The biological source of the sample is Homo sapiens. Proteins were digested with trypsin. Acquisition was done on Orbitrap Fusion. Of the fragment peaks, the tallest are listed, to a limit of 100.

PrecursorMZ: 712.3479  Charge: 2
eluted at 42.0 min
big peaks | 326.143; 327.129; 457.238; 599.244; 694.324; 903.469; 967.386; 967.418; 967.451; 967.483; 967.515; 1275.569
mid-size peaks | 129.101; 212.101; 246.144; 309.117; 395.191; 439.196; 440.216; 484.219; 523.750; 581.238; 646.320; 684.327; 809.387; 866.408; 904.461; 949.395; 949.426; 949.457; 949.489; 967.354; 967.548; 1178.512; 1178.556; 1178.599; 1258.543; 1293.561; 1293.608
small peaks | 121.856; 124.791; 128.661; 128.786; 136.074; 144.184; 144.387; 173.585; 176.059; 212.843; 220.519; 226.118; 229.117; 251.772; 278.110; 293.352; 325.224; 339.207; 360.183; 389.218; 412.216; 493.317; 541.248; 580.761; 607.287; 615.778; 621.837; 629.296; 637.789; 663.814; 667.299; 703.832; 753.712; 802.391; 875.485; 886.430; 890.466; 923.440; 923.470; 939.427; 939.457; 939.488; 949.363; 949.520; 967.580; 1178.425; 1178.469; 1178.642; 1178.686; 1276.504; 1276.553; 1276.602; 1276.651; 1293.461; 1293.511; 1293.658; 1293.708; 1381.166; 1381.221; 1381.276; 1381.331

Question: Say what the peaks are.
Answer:
246.144	y(2)
360.183	y(3)
457.238	y(4)
389.218	b(3)
646.320	b(5)
809.387	b(6)
866.408	b(7)
967.451	b(8)
1178.556	b(10)
229.117	y(2)-NH3
440.216	y(4)-NH3
325.224	b(3)-CH4SO
629.296	b(5)-NH3
949.457	b(8)-H2O
523.750	b(9)-H2O^2+
1275.569	b(11)-NH3
637.789	b(11)-H2O^2+
939.457	a(8)
703.832	precursor-NH3^2+
326.143	internal-PNN
136.074	imm Y

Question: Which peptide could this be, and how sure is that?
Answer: KLM[+15.9949]EQYGTPNNI
Est. probability: 99%
Alternative assignments: none close

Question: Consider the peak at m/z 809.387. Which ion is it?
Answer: The peak at m/z 809.387 comes from b(6), that is, the first 6 residues (KLMEQY), charge 1+.

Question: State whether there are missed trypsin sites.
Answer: Missed cleavage count: 1; located after K1.